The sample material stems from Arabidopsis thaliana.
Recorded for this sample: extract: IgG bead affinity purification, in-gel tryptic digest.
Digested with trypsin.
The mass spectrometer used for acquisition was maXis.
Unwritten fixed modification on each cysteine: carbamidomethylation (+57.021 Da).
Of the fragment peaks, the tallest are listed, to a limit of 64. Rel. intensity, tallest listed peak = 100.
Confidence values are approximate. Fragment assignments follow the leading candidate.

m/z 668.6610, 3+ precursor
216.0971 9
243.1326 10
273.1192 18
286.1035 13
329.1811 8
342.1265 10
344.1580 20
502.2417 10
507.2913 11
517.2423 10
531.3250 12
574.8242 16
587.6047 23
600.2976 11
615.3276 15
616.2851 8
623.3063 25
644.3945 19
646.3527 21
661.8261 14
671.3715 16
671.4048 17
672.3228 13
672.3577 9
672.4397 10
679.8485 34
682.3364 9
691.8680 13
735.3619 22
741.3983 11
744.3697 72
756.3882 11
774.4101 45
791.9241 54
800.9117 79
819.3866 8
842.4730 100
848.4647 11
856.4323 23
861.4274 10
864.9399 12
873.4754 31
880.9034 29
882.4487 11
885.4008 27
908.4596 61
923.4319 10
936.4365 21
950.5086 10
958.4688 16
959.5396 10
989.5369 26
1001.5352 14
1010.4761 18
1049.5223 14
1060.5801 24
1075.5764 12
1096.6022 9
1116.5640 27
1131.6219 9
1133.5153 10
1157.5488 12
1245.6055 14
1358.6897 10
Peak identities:
y4	531.3250
y5 +D	646.3527
y6 +Q	774.4101
y7 +V	873.4754
y8 +Q	1001.5352
y9 +D	1116.5640
y10 +E	1245.6055
y10++	623.3063
y11 +L	1358.6897
y11++	679.8485
y12++ +E	744.3697
y13++ +L	800.9117
y14++ +Q	864.9399
y15++ +S	908.4596
b5	517.2423
y12-H2O++	735.3619
y14-NH3++	856.4323
int. SQ	216.0971
int. LE	243.1326
int. SQL	329.1811
Potential peptides:
1. GMSQLELEDQVQDDLKR, confident, 99%
Formula: C82H138N24O32S
Theoretical neutral mass: 2002.9630 Da
Mass error: -0.9 ppm
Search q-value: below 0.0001
Order taken from the database: G1-M2, D14-R17